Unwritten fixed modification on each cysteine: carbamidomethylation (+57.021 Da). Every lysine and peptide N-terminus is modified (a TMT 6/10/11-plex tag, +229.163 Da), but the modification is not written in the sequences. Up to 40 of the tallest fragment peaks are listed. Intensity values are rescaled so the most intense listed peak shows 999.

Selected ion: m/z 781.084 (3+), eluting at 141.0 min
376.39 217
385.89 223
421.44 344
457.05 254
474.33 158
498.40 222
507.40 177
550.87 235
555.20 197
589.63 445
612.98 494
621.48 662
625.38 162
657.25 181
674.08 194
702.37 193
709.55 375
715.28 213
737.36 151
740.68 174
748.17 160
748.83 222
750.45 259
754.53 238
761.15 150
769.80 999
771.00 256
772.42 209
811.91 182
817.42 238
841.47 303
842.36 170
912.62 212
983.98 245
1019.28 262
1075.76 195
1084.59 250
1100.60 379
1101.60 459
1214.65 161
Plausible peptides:
1. QVTVLAATNNPWDLDDALR (high, 99%)
Calculated monoisotopic mass: 2340.2277 Da | Explained intensity: 34% | Backbone bonds with an ion: 8 of 18 | Source protein: Katanin p60 ATPase-containing subunit A1 (KATNA1, A0ABQ8UK73) | Protein's organism: Paratrimastix pyriformis | Observed mass: 2340.230 Da | Order taken from the database: Q1-A6, T8-N9, P11-W12, D16-R19
Interpreted peaks:
ion	m/z
b6²⁺	421.44
y4	474.33
y9²⁺	550.87
y5	589.63
b10²⁺	621.48
y6	702.37
y12²⁺	715.28
y7	817.42
b6	841.47
b6 iso1	842.36
b7	912.62
y9	1100.60
y10	1214.65

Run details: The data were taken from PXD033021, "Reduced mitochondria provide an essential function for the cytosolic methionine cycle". Sample: Paratrimastix pyriformis. Sample details: material: cells; tmt channels: differential centrifugation subcellular fractions (LOPIT). Protease: trypsin. MS2 spectra: CID, acquired on Orbitrap Fusion. Low-resolution MS/MS; allow 0.5 m/z on fragment masses.